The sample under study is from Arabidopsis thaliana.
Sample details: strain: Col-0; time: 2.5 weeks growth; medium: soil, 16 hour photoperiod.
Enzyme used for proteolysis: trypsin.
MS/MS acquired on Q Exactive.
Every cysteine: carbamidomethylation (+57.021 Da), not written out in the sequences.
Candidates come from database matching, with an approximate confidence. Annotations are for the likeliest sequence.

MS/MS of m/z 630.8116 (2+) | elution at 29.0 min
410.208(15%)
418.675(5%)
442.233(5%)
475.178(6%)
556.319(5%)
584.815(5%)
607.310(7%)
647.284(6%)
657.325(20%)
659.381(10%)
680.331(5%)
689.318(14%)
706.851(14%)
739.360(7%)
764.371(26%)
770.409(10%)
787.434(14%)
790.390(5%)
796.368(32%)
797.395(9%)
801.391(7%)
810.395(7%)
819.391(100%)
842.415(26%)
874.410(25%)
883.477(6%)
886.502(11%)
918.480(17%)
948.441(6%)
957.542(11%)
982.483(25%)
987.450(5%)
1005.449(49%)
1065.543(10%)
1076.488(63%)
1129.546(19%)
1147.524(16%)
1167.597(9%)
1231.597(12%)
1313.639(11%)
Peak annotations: y5 (607.310), y7 (819.391), y8 (948.441), y9 (1005.449), y10 (1076.488), y11 (1147.524), b5 (442.233), b8 (801.391), y9-18 (987.450)
Top candidate: LAAGEPDFDTPK 99%
Formula: C56H85N13O20
Theoretical neutral mass: 1259.6034 Da
Cleavages seen: 7 of 11
Observed mass: 1259.609 Da
Order not fixed by the main ion series: P6-D7, D9-K12